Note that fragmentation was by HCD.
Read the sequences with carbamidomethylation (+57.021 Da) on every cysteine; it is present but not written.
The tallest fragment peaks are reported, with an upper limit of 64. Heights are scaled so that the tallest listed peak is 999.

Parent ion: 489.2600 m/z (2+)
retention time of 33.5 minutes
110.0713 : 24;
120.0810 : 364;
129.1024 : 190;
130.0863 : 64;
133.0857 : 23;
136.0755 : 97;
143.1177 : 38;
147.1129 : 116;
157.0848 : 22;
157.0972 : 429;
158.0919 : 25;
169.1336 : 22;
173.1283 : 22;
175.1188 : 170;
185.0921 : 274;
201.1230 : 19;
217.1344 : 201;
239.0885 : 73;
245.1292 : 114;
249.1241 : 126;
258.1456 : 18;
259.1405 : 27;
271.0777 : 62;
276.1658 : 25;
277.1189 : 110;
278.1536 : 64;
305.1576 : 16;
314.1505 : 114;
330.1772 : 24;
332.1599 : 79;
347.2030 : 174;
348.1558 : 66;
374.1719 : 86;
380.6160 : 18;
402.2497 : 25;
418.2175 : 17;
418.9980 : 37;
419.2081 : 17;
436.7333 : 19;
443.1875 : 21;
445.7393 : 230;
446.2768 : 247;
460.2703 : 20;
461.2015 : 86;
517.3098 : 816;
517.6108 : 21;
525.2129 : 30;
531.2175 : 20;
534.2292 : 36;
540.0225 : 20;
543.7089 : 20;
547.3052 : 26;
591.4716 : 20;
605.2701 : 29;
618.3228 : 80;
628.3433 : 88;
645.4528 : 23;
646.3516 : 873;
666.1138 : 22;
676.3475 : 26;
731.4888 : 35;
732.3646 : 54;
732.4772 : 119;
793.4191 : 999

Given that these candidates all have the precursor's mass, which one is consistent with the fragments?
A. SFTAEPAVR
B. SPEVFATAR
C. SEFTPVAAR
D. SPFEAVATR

Option D. b and y ions with a match: 2 for A, 6 for B, 3 for C and 10 for D.

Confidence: fairly confident, 90%
Labelled peaks: 175.12 y1 +R | 276.17 y2 +T | 347.20 y3 +A | 517.31 y5 +AV | 646.35 y6 +E | 793.42 y7 +F | 445.74 y8²⁺ +P | 185.09 b2 +SP | 332.16 b3 +F | 461.20 b4 +E | 158.09 y1-NH3 | 259.14 y2-NH3 | 330.18 y3-NH3 | 628.34 y6-H2O | 436.73 y8-H2O²⁺ | 314.15 b3-H2O | 443.19 b4-H2O | 157.10 a2 | 217.13 internal-PF-CO | 245.13 internal-PF | 249.12 internal-FE-CO | 277.12 internal-FE | 348.16 internal-FEA | 374.17 internal-PFE | 120.08 immonium F